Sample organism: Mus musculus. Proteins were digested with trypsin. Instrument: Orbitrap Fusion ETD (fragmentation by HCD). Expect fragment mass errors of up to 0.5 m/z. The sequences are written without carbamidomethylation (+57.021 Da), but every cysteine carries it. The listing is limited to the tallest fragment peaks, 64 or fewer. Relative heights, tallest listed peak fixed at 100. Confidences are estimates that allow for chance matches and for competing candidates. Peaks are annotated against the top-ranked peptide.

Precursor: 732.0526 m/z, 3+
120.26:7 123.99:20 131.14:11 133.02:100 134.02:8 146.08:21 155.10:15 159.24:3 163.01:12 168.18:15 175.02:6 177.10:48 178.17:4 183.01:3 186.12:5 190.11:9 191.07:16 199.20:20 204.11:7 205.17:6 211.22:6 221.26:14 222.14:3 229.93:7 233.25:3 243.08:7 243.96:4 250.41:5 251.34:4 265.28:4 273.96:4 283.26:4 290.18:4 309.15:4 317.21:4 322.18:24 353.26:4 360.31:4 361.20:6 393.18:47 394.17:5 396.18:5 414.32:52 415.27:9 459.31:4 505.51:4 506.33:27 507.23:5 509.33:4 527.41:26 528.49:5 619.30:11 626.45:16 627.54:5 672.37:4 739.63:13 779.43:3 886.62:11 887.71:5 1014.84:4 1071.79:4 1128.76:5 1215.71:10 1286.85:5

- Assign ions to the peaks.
  y2+ +GK 204.11, y3+ +L 317.21, y3++ 159.24, y4+ +P 414.32, y5+ +L 527.41, y6+ +V 626.45, y7+ +L 739.63, y8+ +F 886.62, y11+ +GGA 1071.79, y12+ +G 1128.76, y13+ +S 1215.71, y14+ +A 1286.85, b1+ +(+43.01)-F 191.07, b2+ +M 322.18, b3+ +A 393.18, b4+ +L 506.33, b6+ +IC 779.43, y2-H2O+ 186.12, y5-H2O+ 509.33, a1+ 163.01, b5+ or b12++ 619.30, imm. F 120.26, b3+ M+1 394.17, y4+ M+1 415.27, b4+ M+1 507.23, y5+ M+1 528.49, y6+ M+1 627.54, y8+ M+1 887.71

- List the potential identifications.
  1. (+43.01)-FMALICEASGGGAFLVLPLGK	0.90